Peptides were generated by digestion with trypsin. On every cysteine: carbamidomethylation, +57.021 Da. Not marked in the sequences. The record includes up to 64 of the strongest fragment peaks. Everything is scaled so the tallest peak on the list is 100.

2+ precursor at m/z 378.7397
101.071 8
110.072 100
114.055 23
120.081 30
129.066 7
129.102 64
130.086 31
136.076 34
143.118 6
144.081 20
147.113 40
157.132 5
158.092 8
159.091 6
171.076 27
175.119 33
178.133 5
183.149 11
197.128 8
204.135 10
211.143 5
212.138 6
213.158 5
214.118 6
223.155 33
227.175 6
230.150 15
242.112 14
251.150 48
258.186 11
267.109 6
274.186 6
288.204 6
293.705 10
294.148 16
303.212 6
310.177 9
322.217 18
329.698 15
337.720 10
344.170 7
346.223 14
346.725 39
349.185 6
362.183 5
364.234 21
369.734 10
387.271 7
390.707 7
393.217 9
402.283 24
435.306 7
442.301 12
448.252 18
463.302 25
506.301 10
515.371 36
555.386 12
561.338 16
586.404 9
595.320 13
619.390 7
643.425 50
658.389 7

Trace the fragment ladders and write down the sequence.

Converting the precursor at m/z 378.7397 (2+) to neutral mass gives 755.465 Da.

y series | from C-terminus | start H2O + H+ (19.018):
y1 147.113: +128.095 = K
y2 303.212: +156.099 = R
y3 402.283: +99.071 = V
y4 515.371: +113.088 = L/I
y5 586.404: +71.033 = A
y6 643.425: +57.021 = G
Spacing between the final y ion and MH+: 113.05 = A with the terminal +42.01

Beginning at a proton (1.007), read the b ions from the N-terminus:
b1 114.055: +113.048 = A with the terminal +42.01
b2 171.076: +57.021 = G
b3 242.112: +71.036 = A

Matched peptide: (ac)-AGALVRK. Calculated mass: 755.465 Da. Note that the steps do not separate L from I.

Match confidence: 99%
Explained peaks:
129.102  y1-H2O
643.425  y6
147.113  y1
515.371  y4
130.086  y1-NH3
171.076  b2
402.283  y3
114.055  b1
322.217  y6(2+)
242.112  b3
258.186  y4(2+)
369.734  precursor-H2O(2+)
293.705  y5(2+)
586.404  y5
303.212  y2
214.118  a3